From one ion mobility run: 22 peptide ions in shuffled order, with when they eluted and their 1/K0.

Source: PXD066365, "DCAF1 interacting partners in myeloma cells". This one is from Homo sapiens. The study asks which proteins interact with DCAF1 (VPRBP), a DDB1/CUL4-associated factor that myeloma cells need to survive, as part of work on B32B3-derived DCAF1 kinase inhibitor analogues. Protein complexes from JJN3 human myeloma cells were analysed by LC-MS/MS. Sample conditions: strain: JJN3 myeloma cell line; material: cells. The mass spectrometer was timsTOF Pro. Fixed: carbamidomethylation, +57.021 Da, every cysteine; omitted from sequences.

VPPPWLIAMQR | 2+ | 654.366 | 93.1 min | 0.917
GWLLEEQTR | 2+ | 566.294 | 57.9 min | 0.853
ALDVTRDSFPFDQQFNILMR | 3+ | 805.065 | 105.4 min | 0.929
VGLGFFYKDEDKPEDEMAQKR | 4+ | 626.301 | 68.4 min | 0.859
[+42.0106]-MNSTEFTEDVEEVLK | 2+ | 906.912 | 111.6 min | 1.154
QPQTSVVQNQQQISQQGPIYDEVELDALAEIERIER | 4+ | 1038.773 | 110.3 min | 1.096
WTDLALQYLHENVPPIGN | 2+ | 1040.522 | 103.3 min | 1.165
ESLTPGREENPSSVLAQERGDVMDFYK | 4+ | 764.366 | 89.6 min | 0.967
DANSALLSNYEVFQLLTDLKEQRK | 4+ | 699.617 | 106.7 min | 0.902
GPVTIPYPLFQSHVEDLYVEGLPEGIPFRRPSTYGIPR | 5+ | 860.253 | 106.8 min | 1.038
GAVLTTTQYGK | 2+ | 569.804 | 42.2 min | 0.885
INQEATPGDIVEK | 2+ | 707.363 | 49.4 min | 0.957
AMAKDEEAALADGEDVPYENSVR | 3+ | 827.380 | 72.5 min | 0.919
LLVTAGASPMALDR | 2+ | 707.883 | 77.7 min | 0.980
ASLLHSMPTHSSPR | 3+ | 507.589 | 39.5 min | 0.790
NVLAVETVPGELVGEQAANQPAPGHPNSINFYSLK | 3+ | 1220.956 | 98.3 min | 1.160
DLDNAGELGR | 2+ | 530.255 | 47.0 min | 0.820
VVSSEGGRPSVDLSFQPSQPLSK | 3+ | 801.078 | 73.5 min | 0.953
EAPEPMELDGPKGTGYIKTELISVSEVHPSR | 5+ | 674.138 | 89.4 min | 0.940
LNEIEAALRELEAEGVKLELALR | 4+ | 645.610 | 116.9 min | 0.924
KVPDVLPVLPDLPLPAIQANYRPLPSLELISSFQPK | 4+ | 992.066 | 114.4 min | 0.986
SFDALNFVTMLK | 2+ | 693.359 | 107.9 min | 0.970